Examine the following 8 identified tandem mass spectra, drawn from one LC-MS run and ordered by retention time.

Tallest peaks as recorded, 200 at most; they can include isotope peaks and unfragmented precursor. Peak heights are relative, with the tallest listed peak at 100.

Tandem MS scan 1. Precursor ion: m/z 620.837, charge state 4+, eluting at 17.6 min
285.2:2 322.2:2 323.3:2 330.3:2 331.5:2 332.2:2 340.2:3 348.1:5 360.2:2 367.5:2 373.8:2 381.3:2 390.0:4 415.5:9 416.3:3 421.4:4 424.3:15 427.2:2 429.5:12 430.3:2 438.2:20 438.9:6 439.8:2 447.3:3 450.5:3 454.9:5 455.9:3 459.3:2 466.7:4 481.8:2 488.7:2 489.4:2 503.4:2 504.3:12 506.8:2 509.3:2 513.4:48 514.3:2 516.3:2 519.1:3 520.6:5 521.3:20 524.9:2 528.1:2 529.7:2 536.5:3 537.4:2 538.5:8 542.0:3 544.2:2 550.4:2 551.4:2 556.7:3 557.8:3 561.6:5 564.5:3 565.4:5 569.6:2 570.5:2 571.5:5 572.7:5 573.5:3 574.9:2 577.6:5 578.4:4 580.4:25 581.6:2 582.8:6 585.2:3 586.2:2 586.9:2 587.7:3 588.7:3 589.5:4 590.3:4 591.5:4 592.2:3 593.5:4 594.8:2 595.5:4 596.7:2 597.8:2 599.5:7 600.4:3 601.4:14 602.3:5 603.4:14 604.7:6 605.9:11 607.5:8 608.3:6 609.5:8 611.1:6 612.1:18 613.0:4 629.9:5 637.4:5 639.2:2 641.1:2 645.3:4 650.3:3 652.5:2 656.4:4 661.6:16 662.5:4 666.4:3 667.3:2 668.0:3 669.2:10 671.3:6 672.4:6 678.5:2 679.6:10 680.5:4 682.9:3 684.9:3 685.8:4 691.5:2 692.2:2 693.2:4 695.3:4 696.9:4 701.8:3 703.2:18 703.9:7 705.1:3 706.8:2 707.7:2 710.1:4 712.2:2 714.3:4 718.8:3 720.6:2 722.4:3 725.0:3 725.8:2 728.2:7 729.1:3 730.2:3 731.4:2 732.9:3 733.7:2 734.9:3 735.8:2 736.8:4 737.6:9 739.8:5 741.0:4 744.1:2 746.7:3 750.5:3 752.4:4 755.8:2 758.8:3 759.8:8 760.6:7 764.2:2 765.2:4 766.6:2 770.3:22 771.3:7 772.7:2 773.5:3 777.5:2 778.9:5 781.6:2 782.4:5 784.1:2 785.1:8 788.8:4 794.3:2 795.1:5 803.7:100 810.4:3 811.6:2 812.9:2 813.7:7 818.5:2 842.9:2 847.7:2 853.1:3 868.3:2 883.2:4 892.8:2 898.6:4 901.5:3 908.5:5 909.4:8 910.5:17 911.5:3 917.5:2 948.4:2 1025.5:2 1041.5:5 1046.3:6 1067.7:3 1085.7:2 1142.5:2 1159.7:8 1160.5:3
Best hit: KPNPKNPVSLFVPNSDKEVKNE, 0.99
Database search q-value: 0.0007
Protein's organism: Mesomycoplasma hyopneumoniae
Annotated peaks: 803.7 -> y14(2+), 580.4 -> y10(2+), 438.2 -> b8(2+), 703.2 -> y12(2+), 612.1 -> b11(2+), 661.6 -> b12(2+), 601.4 -> y16(3+) or y5-17, 679.6 -> b6, 538.5 -> b10(2+), 785.1 -> y21(3+), 1159.7 -> y10, 565.4 -> b5, 680.5 -> b6 13C, 1160.5 -> y10 13C

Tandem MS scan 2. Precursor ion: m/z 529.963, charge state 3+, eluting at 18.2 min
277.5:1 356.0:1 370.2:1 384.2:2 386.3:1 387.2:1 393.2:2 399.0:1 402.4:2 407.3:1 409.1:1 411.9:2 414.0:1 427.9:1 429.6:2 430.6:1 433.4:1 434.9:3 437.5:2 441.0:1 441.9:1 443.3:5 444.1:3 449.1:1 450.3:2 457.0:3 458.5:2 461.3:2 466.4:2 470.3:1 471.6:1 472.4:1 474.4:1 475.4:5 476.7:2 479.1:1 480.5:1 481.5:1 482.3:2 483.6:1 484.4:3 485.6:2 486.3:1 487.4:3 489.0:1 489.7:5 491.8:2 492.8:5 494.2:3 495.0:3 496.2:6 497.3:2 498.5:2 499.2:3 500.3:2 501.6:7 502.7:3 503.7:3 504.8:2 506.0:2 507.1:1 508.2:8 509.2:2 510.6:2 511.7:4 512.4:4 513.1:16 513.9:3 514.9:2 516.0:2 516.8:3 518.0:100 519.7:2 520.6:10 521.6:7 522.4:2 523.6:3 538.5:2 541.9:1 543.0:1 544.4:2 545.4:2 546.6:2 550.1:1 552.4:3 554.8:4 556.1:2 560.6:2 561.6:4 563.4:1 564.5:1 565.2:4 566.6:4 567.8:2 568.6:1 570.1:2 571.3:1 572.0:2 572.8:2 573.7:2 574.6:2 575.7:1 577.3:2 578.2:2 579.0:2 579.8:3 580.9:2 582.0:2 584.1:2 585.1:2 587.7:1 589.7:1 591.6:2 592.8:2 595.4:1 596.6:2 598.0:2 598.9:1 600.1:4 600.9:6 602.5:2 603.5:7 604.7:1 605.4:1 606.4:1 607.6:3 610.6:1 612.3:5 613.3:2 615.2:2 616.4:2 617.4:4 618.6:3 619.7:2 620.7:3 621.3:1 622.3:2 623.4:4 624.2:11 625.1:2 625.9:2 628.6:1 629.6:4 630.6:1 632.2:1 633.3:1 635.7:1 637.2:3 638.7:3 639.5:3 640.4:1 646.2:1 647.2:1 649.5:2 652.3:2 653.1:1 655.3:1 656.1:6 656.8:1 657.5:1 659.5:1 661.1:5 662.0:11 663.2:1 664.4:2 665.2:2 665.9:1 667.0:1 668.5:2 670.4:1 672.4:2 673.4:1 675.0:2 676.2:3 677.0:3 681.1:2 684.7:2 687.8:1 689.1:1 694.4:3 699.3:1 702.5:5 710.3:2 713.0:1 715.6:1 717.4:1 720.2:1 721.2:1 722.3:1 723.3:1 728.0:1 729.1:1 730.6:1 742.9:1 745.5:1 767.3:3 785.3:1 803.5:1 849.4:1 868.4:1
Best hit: EGGRTVGAGTVTEIIK, 0.90
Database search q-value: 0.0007
Protein's organism: Mesomycoplasma hyopneumoniae
Annotated peaks: 603.5 -> y5, 702.5 -> y6, 604.7 -> y5 13C

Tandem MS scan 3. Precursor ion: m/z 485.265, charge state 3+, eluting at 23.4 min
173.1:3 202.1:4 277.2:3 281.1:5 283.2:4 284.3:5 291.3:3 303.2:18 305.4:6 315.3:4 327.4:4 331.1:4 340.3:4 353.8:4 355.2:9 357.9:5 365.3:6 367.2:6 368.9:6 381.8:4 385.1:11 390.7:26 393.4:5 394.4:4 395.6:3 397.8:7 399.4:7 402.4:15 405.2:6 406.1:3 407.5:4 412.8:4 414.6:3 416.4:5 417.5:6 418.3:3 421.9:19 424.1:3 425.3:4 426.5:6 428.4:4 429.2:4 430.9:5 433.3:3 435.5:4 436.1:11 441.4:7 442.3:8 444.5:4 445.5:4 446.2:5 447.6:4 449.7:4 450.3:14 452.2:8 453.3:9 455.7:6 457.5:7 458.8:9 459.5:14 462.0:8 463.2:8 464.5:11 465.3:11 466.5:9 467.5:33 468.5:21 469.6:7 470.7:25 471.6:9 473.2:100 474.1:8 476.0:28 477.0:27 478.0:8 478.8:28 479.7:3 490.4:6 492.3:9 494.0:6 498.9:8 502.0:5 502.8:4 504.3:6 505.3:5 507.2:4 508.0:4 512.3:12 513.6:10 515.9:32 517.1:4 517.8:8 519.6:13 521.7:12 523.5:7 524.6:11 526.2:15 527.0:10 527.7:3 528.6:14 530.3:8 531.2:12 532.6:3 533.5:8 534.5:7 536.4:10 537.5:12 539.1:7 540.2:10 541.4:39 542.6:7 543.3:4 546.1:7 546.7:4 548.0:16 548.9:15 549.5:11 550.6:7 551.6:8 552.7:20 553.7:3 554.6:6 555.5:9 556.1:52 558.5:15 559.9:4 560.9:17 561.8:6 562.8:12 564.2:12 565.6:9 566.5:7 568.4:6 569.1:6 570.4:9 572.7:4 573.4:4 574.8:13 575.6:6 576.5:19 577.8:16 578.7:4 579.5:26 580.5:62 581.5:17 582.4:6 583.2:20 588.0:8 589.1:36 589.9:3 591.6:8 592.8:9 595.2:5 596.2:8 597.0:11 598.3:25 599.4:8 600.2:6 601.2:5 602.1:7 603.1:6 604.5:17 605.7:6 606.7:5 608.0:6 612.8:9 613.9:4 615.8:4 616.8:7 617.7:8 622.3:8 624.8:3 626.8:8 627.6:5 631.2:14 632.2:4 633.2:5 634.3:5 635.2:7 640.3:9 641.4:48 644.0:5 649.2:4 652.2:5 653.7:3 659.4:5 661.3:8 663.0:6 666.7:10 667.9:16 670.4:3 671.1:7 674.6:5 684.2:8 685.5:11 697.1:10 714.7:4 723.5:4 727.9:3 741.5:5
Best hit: ATSIFGKAEFVGAR, 0.99
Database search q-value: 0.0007
Protein's organism: Mesomycoplasma hyopneumoniae
Annotated peaks: 641.4 -> y12(2+), 541.4 -> y10(2+), 467.5 -> y9(2+), 576.5 -> b11(2+), 303.2 -> y3, 453.3 -> b9(2+), 640.3 -> b13(2+), 173.1 -> b2

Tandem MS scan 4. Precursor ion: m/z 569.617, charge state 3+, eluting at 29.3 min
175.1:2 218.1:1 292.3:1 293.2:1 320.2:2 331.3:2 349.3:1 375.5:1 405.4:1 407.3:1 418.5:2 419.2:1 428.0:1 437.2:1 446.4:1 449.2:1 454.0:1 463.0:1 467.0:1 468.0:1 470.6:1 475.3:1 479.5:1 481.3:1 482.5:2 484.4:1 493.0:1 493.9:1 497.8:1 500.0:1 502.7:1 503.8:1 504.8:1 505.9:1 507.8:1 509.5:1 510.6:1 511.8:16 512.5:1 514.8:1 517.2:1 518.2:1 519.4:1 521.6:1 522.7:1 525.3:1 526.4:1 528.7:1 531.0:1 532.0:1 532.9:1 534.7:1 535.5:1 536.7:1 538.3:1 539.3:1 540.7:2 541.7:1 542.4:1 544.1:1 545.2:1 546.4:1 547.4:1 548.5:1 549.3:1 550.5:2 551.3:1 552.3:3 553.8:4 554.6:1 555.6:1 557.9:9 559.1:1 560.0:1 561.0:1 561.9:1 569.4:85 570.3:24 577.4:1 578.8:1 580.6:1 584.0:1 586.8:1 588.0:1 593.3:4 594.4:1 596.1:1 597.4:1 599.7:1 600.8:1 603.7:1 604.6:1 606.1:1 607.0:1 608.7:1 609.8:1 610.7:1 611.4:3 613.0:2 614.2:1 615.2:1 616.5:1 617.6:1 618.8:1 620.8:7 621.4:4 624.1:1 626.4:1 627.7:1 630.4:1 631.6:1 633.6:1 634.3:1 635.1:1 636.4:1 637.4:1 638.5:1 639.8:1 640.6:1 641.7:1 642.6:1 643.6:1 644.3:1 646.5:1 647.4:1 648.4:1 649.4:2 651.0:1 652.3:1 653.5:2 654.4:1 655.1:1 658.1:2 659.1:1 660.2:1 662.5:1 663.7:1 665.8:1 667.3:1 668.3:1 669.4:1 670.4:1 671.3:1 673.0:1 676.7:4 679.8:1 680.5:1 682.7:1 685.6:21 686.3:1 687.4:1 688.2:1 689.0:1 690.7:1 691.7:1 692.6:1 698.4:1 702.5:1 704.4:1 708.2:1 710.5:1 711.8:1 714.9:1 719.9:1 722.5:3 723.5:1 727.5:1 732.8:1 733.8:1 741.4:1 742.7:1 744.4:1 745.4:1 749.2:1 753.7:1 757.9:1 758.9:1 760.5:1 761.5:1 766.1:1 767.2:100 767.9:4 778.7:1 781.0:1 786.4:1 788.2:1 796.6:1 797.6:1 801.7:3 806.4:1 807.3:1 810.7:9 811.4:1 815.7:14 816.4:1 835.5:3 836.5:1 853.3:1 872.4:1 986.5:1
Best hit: SSYENYKLEFDLAK, 0.99
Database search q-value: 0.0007
Protein's organism: Mesomycoplasma hyopneumoniae
Annotated peaks: 767.2 -> y12(2+), 685.6 -> y11(2+), 511.8 -> y12(3+), 810.7 -> y13(2+), 557.9 -> b9(2+), 620.8 -> y10(2+), 593.3 -> y5, 835.5 -> y7, 722.5 -> y6, 540.7 -> y13(3+), 320.2 -> b3-18, 836.5 -> y7 13C, 594.4 -> y5 13C, 723.5 -> y6 13C

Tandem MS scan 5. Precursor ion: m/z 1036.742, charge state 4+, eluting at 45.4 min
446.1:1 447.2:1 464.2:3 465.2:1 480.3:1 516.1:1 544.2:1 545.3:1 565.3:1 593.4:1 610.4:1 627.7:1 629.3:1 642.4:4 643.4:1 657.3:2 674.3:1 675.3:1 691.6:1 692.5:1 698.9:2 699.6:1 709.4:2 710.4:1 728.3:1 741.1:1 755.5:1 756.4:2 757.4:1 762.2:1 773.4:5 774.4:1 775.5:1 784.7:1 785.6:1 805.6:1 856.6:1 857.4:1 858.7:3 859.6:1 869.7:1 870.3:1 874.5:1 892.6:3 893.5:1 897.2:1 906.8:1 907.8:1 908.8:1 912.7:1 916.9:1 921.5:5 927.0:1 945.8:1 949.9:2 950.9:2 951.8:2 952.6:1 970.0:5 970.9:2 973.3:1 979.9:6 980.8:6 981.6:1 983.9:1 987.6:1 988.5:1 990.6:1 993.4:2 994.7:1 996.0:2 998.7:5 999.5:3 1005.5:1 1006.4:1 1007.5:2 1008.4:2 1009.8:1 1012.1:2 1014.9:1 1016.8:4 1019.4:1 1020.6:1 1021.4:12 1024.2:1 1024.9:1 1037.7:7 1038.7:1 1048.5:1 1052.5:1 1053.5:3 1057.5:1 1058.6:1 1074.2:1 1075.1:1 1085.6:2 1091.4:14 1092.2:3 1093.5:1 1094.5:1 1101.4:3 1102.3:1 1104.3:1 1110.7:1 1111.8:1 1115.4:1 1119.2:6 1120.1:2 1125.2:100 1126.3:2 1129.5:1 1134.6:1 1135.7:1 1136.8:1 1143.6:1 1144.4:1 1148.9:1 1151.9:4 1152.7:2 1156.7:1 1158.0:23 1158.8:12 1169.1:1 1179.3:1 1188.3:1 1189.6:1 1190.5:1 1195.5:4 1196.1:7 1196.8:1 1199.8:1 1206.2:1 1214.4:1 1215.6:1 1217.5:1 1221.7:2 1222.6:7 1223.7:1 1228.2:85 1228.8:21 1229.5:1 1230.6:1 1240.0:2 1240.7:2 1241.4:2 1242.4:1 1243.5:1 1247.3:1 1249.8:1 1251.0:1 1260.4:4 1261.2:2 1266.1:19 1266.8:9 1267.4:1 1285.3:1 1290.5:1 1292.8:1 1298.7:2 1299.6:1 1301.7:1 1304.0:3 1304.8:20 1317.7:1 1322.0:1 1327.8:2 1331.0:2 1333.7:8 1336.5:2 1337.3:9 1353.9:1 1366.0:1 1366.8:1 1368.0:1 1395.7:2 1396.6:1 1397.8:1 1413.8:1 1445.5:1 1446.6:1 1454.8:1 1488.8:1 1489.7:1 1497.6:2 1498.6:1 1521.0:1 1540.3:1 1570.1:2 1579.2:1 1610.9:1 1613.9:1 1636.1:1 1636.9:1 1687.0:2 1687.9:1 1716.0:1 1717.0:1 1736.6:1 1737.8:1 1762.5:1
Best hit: M[Oxidation]SDNPLVTNYSGNEKYNEIGSVFGDFNKDSYPGLVEK, 0.98
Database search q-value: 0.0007
Protein's organism: Mesomycoplasma hyopneumoniae
Annotated peaks: 1158.0 -> y21(2+), 979.9 -> y18(2+), 998.7 -> y27(3+), 773.4 -> b7, 642.4 -> y6, 1195.5 -> y32(3+), 858.7 -> y15(2+), 464.2 -> b4, 1101.4 -> y20(2+), 892.6 -> y8, 1497.6 -> y27(2+), 893.5 -> y8 13C, 774.4 -> b7 13C, 643.4 -> y6 13C, 465.2 -> b4 13C

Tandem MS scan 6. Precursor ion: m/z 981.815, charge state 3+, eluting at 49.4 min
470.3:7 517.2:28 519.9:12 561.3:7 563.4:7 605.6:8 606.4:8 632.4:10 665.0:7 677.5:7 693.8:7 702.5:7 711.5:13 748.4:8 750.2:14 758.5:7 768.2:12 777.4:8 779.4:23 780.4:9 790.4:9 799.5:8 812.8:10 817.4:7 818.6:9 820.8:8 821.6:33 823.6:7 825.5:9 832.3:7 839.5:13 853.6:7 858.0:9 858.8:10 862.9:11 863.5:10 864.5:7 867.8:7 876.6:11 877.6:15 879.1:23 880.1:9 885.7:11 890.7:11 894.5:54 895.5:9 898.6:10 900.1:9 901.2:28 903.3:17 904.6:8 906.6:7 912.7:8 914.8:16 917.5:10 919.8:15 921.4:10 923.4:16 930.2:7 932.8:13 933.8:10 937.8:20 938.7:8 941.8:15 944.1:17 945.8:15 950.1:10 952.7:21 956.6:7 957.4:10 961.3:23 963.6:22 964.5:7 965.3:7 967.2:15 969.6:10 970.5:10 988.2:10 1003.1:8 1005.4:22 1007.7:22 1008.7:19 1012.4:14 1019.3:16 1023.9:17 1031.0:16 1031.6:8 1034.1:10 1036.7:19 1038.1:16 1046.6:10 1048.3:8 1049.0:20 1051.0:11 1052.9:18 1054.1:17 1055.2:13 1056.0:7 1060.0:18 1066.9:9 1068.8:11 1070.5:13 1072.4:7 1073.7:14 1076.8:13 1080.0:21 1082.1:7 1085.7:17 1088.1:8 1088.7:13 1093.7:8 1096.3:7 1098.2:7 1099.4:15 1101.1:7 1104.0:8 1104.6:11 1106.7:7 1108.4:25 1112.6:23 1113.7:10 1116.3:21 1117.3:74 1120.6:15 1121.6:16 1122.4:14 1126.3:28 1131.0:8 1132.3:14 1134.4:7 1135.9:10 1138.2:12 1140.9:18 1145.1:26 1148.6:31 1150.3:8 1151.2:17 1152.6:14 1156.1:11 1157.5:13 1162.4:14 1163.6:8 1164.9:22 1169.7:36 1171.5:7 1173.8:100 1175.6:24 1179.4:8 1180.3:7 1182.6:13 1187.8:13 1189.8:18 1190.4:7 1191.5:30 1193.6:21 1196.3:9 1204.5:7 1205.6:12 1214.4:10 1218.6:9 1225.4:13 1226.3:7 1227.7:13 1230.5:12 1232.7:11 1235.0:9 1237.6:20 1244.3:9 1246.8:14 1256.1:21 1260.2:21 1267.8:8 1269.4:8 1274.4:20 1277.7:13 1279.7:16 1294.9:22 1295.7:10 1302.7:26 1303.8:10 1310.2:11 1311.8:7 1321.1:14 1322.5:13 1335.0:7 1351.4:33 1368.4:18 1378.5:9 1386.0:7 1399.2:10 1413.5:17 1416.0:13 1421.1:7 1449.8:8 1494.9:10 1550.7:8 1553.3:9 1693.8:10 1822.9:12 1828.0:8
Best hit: IELNKLEEFADFDEENIDFDKLTR, 0.99
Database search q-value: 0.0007
Protein's organism: Mesomycoplasma hyopneumoniae
Annotated peaks: 1173.8 -> y19(2+), 1117.3 -> y18(2+), 894.5 -> y7, 1169.7 -> b10-18, 821.6 -> y13(2+), 1351.4 -> y22(2+), 1302.7 -> b11, 779.4 -> y6, 879.1 -> y14(2+), 1007.7 -> y8, 1237.6 -> y20(2+), 1121.6 -> y9, 1122.4 -> y9 13C, 711.5 -> b6, 1822.9 -> b15, 988.2 -> y16(2+), 1693.8 -> b14, 1303.8 -> b11 13C, 632.4 -> y5, 780.4 -> y6 13C, 895.5 -> y7 13C, 1449.8 -> b12, 1828.0 -> y15, 561.3 -> y9(2+), 470.3 -> b4

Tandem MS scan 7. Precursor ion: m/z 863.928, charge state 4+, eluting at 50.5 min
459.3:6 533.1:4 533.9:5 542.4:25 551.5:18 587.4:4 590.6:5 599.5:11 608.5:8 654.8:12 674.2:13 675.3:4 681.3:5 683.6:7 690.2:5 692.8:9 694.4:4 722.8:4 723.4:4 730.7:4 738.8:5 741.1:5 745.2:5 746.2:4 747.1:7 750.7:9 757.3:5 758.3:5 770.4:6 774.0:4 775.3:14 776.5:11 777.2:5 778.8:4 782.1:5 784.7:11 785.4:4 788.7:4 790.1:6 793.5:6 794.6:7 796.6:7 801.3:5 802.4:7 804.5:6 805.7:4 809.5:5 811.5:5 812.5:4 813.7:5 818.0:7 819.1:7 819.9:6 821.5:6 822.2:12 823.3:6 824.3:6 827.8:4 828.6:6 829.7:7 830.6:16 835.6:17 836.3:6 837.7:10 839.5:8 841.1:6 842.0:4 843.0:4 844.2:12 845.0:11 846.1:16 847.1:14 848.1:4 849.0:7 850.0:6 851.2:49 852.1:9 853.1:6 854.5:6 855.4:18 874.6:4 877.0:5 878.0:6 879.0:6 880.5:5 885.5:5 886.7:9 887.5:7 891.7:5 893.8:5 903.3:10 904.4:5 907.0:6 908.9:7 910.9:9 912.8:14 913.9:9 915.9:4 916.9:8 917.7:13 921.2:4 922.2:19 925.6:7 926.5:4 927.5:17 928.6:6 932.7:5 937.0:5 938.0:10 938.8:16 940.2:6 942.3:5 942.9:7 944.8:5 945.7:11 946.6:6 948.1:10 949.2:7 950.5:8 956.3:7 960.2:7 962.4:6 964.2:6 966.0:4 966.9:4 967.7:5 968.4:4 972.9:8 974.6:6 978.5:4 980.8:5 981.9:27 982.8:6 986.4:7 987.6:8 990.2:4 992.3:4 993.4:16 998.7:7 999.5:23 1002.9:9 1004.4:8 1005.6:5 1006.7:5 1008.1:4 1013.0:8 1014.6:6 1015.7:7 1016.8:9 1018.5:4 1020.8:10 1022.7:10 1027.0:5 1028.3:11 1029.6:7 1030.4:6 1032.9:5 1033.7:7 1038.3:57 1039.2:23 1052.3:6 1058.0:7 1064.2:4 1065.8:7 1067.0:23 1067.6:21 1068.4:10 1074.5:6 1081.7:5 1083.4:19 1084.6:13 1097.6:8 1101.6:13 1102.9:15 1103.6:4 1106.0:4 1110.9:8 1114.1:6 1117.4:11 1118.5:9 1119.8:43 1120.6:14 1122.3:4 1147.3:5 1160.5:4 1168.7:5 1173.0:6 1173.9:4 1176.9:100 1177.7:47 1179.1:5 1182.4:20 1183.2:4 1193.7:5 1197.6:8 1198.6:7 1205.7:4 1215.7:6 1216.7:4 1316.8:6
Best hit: FDQLRGQNEVEKFLEQLYNPTQTSQSPQK, 0.99
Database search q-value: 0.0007
Protein's organism: Mesomycoplasma hyopneumoniae
Annotated peaks: 1176.9 -> b19(2+), 1038.3 -> b17(2+), 851.2 -> b21(3+), 1119.8 -> b18(2+), 981.9 -> b16(2+), 551.5 -> y10(2+), 775.3 -> y7, 917.7 -> b15(2+), 1101.6 -> y10, 674.2 -> y6, 903.3 -> y8, 459.3 -> y4, 1215.7 -> y11, 904.4 -> y8 13C, 675.3 -> y6 13C, 1216.7 -> y11 13C

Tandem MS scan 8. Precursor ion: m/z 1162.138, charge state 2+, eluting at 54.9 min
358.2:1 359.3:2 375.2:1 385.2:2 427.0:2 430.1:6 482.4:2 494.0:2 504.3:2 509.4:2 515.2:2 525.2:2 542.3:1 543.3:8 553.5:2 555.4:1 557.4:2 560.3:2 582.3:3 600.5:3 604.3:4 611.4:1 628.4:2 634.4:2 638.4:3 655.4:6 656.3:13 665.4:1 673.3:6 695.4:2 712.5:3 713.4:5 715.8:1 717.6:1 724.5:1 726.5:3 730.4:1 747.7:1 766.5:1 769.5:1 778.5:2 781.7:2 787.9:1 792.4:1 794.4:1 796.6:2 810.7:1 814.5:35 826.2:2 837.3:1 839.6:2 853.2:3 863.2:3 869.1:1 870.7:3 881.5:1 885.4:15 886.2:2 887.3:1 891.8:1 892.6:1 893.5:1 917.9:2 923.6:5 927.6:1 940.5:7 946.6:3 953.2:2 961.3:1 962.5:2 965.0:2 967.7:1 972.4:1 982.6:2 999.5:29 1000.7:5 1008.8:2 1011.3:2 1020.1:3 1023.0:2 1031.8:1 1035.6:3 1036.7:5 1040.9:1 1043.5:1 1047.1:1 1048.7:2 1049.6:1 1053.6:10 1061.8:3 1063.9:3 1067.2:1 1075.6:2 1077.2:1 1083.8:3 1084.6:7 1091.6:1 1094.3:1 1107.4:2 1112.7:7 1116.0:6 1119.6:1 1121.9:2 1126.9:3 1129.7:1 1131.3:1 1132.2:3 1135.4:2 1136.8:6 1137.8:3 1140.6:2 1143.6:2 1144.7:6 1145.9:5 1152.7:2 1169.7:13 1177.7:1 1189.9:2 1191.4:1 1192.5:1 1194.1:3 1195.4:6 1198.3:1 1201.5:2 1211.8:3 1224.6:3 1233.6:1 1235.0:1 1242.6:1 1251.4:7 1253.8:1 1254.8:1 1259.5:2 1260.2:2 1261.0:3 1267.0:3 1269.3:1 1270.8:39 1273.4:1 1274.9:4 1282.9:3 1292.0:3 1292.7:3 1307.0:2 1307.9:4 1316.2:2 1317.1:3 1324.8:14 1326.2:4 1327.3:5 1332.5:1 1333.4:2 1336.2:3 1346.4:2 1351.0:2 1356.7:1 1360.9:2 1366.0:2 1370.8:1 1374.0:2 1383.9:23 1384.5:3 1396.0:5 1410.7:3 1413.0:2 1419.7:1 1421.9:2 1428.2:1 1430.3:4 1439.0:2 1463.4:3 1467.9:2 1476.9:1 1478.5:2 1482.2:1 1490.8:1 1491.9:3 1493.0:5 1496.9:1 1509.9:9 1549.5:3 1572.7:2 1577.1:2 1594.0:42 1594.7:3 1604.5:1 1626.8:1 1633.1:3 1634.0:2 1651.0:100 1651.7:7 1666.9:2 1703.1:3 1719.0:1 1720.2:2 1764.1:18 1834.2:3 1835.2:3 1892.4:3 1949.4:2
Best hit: LGNFGAIGPIITGINAPINDLSR, 0.99
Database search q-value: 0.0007
Protein's organism: Mesomycoplasma hyopneumoniae
Annotated peaks: 1651.0 -> y16, 1594.0 -> y15, 1270.8 -> y12, 814.5 -> y7, 999.5 -> y9, 1383.9 -> y13, 1764.1 -> y17, 885.4 -> y8, 1324.8 -> b14, 656.3 -> b7-17, 1169.7 -> y11, 1053.6 -> b11, 1509.9 -> b16, 543.3 -> b6-17, 1112.7 -> y10, 940.5 -> b10, 655.4 -> b7-18, 673.3 -> b7, 1136.8 -> b12-18, 713.4 -> b8-17, 1036.7 -> b11-17, 923.6 -> b10-17, 1000.7 -> y9 13C, 604.3 -> y5, 1020.1 -> y20(2+), 1035.6 -> b11-18, 1211.8 -> b13, 712.5 -> b8-18, 946.6 -> y19(2+), 1834.2 -> b19, 1491.9 -> b16-18, 1703.1 -> b18-17, 982.6 -> y9-17

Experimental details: Species listed for the study: Mesomycoplasma hyopneumoniae J and Mesomycoplasma hyopneumoniae 7448. Sample details: strain: 7448; treatment: control (no stress). Digestion enzyme: trypsin. Mass spectrometer: LTQ Orbitrap Elite. Fragmentation method: CID. Fragment masses are of low resolution, good to about 0.5 m/z.